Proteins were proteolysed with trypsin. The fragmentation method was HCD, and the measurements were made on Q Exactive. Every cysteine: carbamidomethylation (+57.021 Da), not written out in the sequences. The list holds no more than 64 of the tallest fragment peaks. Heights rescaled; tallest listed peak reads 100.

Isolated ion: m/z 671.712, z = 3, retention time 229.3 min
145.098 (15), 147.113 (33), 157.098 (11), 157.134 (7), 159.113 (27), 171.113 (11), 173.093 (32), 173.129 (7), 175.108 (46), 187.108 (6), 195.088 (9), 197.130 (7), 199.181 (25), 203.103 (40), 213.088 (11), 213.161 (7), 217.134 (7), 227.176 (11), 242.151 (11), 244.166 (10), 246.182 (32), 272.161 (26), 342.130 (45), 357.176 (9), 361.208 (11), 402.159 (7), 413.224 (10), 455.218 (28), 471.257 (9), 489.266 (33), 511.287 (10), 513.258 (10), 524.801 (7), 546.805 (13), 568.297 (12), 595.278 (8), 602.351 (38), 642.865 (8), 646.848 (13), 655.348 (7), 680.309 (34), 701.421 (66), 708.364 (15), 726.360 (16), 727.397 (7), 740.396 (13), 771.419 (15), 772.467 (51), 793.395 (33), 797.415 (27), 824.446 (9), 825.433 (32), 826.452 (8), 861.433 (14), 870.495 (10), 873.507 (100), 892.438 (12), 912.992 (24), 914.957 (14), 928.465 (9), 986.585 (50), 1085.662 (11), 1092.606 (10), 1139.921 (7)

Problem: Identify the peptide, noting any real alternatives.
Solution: {"TTPDELLSAVLTAVLQDVK": 0.99}

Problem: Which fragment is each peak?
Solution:
- y8+, 873.507
- y6+, 701.421
- y9+, 986.585
- a2+, 175.108
- PDE internal, 342.130
- b2+, 203.103
- y5+, 602.351
- y4+, 489.266
- y1+, 147.113
- y2+, 246.182
- TA internal, 173.093
- PDEL internal, 455.218
- a3+, 272.161
- LL-CO internal, 199.181
- TA-CO internal, 145.098
- PDELL internal, 568.297
- PD internal, 213.088
- LL internal, 227.176
- AV internal, 171.113
- y3+, 361.208
- y10+, 1085.662
- LQ internal, 242.151
- b9+, 928.465
- y4-H2O+, 471.257
- LQD internal, 357.176
- VL internal, 213.161

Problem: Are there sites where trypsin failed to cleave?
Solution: No, none.